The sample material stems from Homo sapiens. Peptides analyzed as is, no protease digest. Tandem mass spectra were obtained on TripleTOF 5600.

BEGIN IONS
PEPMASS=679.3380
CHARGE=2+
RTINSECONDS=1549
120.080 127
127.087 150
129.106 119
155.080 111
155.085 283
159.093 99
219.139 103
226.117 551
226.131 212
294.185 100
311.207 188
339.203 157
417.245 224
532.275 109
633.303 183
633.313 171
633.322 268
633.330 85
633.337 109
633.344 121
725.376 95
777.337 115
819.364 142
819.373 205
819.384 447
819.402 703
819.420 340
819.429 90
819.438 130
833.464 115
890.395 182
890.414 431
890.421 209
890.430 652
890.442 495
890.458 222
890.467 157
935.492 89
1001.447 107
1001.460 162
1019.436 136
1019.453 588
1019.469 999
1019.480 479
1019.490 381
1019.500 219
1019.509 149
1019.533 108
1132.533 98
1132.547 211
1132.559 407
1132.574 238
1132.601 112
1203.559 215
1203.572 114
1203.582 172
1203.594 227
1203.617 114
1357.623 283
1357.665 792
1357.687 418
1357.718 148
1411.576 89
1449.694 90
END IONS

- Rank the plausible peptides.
  1) GPALEAWTDREL (confident)

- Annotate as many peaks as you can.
  y6+ at 819.402, b3+ at 226.117, y7+ at 890.442, y8+ at 1019.480, y9+ at 1132.559, y5+ at 633.322, y10+ at 1203.594, y3+ at 417.245, a4+ at 311.207, y8-H2O+ at 1001.460, b4+ at 339.203, a2+ at 127.087, b2+ at 155.080, y4+ at 532.275, Imm-W at 159.093, b7+ at 725.376

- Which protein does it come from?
  Xylosyltransferase 2 (XYLT2, Q9H1B5), residues 805 to 816.

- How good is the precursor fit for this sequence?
  Taking 679.3410 as the calculated m/z, the error equals -4.4 ppm.